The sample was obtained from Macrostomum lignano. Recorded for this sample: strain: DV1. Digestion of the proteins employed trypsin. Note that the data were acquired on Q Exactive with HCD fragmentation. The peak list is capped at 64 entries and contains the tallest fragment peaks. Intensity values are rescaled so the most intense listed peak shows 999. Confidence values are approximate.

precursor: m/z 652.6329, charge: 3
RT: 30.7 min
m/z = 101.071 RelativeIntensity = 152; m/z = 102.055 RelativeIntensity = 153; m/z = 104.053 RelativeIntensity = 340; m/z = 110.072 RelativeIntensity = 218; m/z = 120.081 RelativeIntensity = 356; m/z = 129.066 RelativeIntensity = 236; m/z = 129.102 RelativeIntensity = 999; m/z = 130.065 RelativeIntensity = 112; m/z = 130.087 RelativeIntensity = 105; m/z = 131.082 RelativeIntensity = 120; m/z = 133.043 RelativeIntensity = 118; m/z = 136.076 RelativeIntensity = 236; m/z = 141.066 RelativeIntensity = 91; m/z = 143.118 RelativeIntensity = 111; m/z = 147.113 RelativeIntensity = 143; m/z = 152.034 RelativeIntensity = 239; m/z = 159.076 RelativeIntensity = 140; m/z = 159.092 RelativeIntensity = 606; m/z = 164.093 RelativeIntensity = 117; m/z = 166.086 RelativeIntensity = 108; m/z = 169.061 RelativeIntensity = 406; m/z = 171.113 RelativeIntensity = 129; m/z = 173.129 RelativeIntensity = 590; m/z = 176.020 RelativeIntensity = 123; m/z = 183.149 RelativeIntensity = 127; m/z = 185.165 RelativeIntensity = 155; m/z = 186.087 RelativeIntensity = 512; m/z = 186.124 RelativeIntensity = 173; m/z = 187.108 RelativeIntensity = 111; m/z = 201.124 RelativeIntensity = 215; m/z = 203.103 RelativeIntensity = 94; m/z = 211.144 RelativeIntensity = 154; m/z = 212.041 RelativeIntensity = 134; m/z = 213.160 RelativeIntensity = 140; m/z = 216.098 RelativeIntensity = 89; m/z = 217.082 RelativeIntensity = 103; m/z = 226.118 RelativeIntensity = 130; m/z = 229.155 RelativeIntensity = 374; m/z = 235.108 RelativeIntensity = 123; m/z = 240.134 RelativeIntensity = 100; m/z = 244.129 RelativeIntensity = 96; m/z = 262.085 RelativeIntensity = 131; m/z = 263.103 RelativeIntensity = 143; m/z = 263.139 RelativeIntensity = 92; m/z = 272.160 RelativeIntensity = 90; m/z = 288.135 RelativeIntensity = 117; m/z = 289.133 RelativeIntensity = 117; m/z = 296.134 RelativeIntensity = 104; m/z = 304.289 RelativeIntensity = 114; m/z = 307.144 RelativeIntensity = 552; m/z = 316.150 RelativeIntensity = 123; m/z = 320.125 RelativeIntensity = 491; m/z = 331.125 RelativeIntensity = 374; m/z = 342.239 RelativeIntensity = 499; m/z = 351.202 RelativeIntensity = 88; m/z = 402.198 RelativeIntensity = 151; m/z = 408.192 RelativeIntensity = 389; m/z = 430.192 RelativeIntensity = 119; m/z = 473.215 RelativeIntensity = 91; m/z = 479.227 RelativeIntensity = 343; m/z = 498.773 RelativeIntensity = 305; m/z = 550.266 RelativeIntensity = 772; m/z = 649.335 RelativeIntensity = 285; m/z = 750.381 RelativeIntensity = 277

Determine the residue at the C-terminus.
Lysine, K.

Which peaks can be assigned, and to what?
147.113 y1 +K; 307.144 y2 +C(cam); 408.192 y3 +T; 479.227 y4 +A; 550.266 y5 +A; 649.335 y6 +V; 750.381 y7 +T; 186.087 b2 +GQ; 473.215 b4 +WT; 129.102 y1-H2O; 130.087 y1-NH3; 289.133 y2-H2O; 169.061 b2-NH3; 226.118 AAT-H2O internal; 244.129 AAT internal; 272.160 TVA internal; 101.071 Imm-Q; 102.055 Imm-E; 104.053 Imm-M; 133.043 Imm-C(cam); 159.092 Imm-W

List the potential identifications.
GQWTKETDEMTVAATC(cam)K (99%)

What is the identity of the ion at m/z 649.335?
Ion y6 is the peak at m/z 649.335: the last 6 residues (VAATCK), charge 1+.

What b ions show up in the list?
b2 and b4.

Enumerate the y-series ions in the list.
y1, y2, y3, y4, y5, y6 and y7.

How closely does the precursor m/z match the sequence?
Theoretical m/z = 652.6328, thus error = +0.2 ppm.